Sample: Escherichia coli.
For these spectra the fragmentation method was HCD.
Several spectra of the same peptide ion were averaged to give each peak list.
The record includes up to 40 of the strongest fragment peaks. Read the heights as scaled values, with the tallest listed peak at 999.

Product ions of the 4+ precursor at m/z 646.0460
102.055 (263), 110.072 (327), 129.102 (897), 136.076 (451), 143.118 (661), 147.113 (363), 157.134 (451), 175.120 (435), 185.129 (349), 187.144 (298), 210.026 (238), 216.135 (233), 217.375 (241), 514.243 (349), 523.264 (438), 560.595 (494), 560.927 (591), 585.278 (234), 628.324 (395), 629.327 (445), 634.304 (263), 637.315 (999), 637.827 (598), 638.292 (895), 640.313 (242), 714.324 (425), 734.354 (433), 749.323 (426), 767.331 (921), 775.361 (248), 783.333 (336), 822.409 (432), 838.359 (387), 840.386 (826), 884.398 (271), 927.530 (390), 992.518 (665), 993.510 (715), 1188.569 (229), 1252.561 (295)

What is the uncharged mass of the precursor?
Applying (m/z − 1.00728) × 4 yields 2580.155 Da.

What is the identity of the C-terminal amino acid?
The residue is arginine (R).

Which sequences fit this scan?
NYHVAESTPDSKPAM[Oxidation]VAEDYANR
Match confidence: confident, 99%

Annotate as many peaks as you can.
175.120 y1+, 523.264 y4+, 638.292 y5+, 767.331 y6+, 838.359 y7+, 1252.561 y11+, 734.354 y13++, 840.386 y15++, 560.595 y15+++, 514.243 b4+, 585.278 b5+, 714.324 b6+, 1188.569 y11-CH4SO+, 783.333 b7-H2O+, 884.398 b8-H2O+, 216.135 int SK, 102.055 E immonium, 110.072 H immonium, 136.076 Y immonium, 560.927 y15+++ isotope

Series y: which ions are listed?
y1, y4, y5, y6, y7, y11, y13 and y15.